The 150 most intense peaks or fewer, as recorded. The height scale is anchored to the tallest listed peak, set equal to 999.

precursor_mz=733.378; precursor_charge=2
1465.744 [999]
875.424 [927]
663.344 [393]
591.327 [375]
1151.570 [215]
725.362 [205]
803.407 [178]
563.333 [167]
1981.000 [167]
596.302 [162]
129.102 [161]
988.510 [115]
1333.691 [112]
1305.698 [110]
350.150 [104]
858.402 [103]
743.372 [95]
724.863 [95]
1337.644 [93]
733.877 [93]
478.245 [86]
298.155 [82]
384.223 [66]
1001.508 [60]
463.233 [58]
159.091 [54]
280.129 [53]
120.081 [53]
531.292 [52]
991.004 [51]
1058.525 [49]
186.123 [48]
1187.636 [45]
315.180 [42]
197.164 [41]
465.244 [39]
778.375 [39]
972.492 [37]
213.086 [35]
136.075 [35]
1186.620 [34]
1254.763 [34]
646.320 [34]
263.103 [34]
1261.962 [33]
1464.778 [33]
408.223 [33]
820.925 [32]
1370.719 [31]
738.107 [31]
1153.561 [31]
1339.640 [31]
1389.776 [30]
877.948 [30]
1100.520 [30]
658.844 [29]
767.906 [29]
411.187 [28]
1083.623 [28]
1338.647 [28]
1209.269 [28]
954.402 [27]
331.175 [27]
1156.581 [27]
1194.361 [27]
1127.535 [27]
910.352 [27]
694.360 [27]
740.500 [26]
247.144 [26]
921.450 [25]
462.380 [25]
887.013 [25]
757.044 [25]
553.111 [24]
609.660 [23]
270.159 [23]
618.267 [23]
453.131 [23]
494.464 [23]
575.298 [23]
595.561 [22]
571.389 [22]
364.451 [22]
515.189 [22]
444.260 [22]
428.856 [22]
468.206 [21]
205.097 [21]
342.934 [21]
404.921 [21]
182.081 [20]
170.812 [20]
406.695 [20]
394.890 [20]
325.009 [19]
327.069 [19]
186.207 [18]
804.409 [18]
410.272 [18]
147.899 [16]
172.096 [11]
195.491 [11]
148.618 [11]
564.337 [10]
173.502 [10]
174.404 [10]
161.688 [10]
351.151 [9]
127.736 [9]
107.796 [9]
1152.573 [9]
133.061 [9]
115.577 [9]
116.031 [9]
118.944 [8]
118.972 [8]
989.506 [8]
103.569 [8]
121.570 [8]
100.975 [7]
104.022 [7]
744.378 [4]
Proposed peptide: KWYIPDPTGKFN, probability 99%
Elemental formula: C71H100N16O18; Calculated monoisotopic mass: 1464.7402 Da; Matched intensity: 69%; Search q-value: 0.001; Organism: Homo sapiens; Residues whose order the peaks leave open: P7-T8
Matched peaks: p = 1465.744, y8 = 875.424, y6 = 663.344, b4 = 591.327, y10 = 1151.570, b6 = 803.407, a4 = 563.333, internal-PDPTGK = 596.302, y9 = 988.510, b11 = 1333.691, a11 = 1305.698, internal-WY = 350.150, y8-NH3 = 858.402, p-NH3++ = 724.863, y11 = 1337.644, b3 = 478.245, b2-NH3 = 298.155, internal-PTGK = 384.223, b8 = 1001.508, internal-WYI = 463.233, immonium W = 159.091, y2 = 280.129, immonium F = 120.081, internal-PTGKF = 531.292, b9 = 1058.525, internal-GK = 186.123, b2 = 315.180, y4 = 465.244, y7 = 778.375, internal-PD = 213.086, immonium Y = 136.075, b10 = 1186.620, y6-NH3 = 646.320, y2-NH3 = 263.103, y3 = 408.223, y11 2nd isotope = 1339.640, internal-PDPT = 411.187, y11 isotope = 1338.647, internal-PDPTG = 468.206, b6 isotope = 804.409, a4 isotope = 564.337, internal-WY isotope = 351.151, y10 isotope = 1152.573, y1 = 133.061, y9 isotope = 989.506

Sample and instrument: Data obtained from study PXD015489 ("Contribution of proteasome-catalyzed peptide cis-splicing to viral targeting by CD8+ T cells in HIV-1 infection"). Sample source (organism): Homo sapiens. Sample conditions: strain: C8166; material: T cell line cells; treatment: HIV-1 IIIB infection; extract: HLA class I-bound peptides (W6/32 immunoprecipitation). No protease was added before measurement. Note that the instrument was Orbitrap Fusion Lumos.